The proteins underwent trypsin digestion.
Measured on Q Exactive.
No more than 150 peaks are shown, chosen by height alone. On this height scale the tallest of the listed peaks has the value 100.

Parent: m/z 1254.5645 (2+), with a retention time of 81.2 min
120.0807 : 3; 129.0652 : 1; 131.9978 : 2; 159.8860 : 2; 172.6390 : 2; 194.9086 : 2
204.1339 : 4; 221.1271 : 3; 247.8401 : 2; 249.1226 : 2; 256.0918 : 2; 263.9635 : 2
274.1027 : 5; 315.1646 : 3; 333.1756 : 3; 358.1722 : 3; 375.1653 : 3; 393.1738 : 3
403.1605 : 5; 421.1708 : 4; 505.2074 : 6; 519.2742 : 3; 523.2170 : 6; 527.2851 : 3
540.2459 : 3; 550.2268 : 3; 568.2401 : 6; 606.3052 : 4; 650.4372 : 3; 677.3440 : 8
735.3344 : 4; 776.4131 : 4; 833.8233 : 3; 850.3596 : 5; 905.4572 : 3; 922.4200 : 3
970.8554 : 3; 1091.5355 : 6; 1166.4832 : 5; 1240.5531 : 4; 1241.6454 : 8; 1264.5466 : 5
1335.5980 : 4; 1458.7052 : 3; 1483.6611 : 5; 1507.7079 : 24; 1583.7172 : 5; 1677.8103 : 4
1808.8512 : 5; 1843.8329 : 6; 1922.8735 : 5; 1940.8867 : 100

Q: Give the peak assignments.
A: 204.1339 is y2, 333.1756 is y3, 519.2742 is y5, 606.3052 is y6, 677.3440 is y7, 776.4131 is y8, 905.4572 is y9, 1091.5355 is y10, 1335.5980 is y12, 1583.7172 is y14, 1843.8329 is y16, 922.4200 is y16++, 1940.8867 is y17, 274.1027 is b3, 421.1708 is b4, 568.2401 is b5, 315.1646 is y3-H2O, 1922.8735 is y17-H2O, 256.0918 is b3-H2O, 403.1605 is b4-H2O, 550.2268 is b5-H2O, 393.1738 is a4, 540.2459 is a5, 221.1271 is TF-CO internal, 249.1226 is TF internal, 358.1722 is PPY internal, 735.3344 is PPYTFE internal, 120.0807 is immonium F

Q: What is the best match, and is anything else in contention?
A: GDTFFPPYTFEDWEVASSVEGK (high, 99%)

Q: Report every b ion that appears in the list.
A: b3, b4 and b5.

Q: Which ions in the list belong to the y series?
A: y2, y3, y5, y6, y7, y8, y9, y10, y12, y14, y16 and y17.

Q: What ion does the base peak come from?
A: At m/z 1940.8867: y17, corresponding to the last 17 residues (PPYTFEDWEVASSVEGK), charge 1+.

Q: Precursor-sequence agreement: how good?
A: From the calculated m/z, 1254.5657, an error of -1.0 ppm follows.